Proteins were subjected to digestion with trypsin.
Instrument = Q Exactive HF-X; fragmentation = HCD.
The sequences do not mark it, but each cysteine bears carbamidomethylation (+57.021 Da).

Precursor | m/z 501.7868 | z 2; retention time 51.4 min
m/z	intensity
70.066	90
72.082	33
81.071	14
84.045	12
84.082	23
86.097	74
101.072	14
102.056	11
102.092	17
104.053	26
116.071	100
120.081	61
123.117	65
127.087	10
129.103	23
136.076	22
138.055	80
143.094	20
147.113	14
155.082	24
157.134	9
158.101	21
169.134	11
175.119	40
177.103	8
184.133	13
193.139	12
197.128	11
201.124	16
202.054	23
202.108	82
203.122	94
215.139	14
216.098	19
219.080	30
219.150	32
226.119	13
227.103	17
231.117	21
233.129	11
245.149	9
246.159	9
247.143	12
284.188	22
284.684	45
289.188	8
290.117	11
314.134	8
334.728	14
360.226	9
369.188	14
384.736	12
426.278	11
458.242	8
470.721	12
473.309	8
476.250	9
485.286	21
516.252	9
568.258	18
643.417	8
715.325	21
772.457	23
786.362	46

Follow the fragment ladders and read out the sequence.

The precursor at m/z 501.7868 with charge 2+ has a neutral mass of 1001.559 Da.

y series (read from the C-terminus; start 19.018, water plus a proton):
y1 147.113: +128.095 = K
y3 289.188: +142.075 = maybe A + A
y4 360.226: +71.038 = A
y5 473.309: +113.083 = L/I
y7 643.417: +170.108 = a mass that would fit A + V, or G + L/I
y8 772.457: +129.040 = E
Delta (MH+ - last y): 230.11 = a mass that would fit E + T, or M + V

Putting the steps together: {230.11}E{170.108}LA{142.075}K. This is not a full sequence. L = Leu or Ile.

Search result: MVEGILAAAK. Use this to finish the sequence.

230.11 Da is MV, whose residues add up to 230.109.
170.108 Da is GI, whose residues add up to 170.106.
142.075 Da is AA, whose residues add up to 142.074.
Peptide mass: 1001.558 Da (calculated).

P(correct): 0.99
Annotated peaks:
  147.11 y1
  289.19 y3
  360.23 y4
  473.31 y5
  643.42 y7
  772.46 y8
  231.12 b2
  129.10 y1-H2O
  201.12 y2-NH3
  203.12 a2
  72.08 imm(V)
  84.05 imm(E-H2O)
  84.08 imm(K-NH3)
  86.10 imm(L/I)
  102.06 imm(E)
  104.05 imm(M)
Probably mixed in: AM(+15.99)AFFMDR (2+), giving y1 175.12, b2 219.08, b3 290.12, y4 568.26, y5 715.33, y6 786.36